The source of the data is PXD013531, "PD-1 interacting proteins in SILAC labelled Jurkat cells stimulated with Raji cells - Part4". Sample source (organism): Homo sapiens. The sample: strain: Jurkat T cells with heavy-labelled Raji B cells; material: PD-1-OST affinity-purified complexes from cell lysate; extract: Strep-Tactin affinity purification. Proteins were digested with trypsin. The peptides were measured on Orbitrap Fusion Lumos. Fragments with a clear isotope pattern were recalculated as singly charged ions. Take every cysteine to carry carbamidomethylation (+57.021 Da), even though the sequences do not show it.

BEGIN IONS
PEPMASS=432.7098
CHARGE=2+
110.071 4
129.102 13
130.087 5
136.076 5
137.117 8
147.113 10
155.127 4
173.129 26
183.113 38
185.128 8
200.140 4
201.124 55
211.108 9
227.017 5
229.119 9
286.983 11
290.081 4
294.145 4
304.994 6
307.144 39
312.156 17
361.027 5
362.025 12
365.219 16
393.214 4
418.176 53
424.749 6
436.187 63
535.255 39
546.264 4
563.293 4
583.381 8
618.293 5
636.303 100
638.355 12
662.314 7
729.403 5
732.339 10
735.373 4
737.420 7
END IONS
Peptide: EVTVECK
Confidence in the match: almost certain
Modified residues: only the fixed ones
Precursor error: -0.9 ppm
Matched intensity: 66%
Neutral mass: 863.405 Da
Order not fixed by the main ion series: none
Identified fragments:
| m/z | ion |
|---|---|
| 129.102 | y1-H2O |
| 130.087 | y1-NH3 |
| 147.113 | y1 |
| 201.124 | a2 |
| 211.108 | b2-H2O |
| 229.119 | b2 |
| 290.081 | int(EC) |
| 307.144 | y2 |
| 312.156 | b3-H2O |
| 418.176 | y3-H2O |
| 436.187 | y3 |
| 535.255 | y4 |
| 618.293 | y5-H2O |
| 636.303 | y5 |
| 735.373 | y6 |